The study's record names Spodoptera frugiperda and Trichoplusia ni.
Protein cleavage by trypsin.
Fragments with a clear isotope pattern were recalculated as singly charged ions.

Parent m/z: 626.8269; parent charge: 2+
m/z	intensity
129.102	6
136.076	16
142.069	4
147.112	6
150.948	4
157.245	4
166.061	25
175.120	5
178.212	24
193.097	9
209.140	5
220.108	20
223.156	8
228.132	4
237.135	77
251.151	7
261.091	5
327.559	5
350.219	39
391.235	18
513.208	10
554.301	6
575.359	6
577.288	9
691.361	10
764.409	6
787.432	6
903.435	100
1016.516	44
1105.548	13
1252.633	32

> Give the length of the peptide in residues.
It contains 10 residues.

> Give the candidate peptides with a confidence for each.
VHLPDHYPFK
Confidence in the match: 99%

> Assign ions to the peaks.
903.435 [y7], 237.135 [b2], 1016.516 [y8], 350.219 [b3], 391.235 [y3], 136.076 [Imm-Y], 691.361 [y5], 513.208 [internal PDHY], 577.288 [y9++], 223.156 [internal HL-CO], 251.151 [internal HL], 147.112 [y1], 129.102 [y1-H2O], 554.301 [y4], 209.140 [a2]

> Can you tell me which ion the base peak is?
m/z 903.435 is y7: the last 7 residues (PDHYPFK), charge 1+.